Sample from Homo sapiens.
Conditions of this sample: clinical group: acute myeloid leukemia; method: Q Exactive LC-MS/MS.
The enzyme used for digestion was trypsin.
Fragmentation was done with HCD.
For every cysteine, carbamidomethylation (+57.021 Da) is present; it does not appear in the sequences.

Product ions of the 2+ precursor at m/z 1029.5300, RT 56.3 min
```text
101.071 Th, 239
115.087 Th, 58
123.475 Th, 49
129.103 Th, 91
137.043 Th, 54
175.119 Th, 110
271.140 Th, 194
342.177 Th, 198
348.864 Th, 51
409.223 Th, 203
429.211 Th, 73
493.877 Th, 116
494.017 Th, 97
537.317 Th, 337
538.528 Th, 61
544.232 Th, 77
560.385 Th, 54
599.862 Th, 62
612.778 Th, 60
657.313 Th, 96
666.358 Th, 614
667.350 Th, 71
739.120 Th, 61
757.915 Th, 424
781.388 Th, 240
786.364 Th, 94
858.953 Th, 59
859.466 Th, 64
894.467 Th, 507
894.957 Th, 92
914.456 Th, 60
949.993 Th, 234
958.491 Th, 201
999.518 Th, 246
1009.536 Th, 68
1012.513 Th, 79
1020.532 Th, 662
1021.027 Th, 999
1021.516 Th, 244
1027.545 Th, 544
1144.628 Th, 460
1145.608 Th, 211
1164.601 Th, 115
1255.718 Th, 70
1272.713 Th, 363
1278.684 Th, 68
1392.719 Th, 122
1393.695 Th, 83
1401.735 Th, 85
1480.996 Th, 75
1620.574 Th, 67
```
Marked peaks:
- 175.119: y1
- 409.223: y3
- 537.317: y4
- 666.358: y5
- 781.388: y6
- 894.467: y7
- 1144.628: y9
- 1272.713: y10
- 1401.735: y11
- 757.915: y12++
- 858.953: y14++
- 958.491: y16++
- 271.140: b3
- 342.177: b4
- 429.211: b5
- 544.232: b6
- 657.313: b7
- 786.364: b8
- 914.456: b9
- 1027.545: b10
- 1164.601: b11
- 1392.719: b13
- 949.993: y16-NH3++
- 1009.536: b10-H2O
- 115.087: a2
- 1020.532: p-H2O++
- 1021.027: p-NH3++
- 101.071: immonium Q
Putative peptide: AAQASDLEKIHLDEKSFR (0.99)
Mods: none
Monoisotopic mass: 2057.0542 Da
Matched intensity: 78%
Backbone bonds with an ion: 15 of 17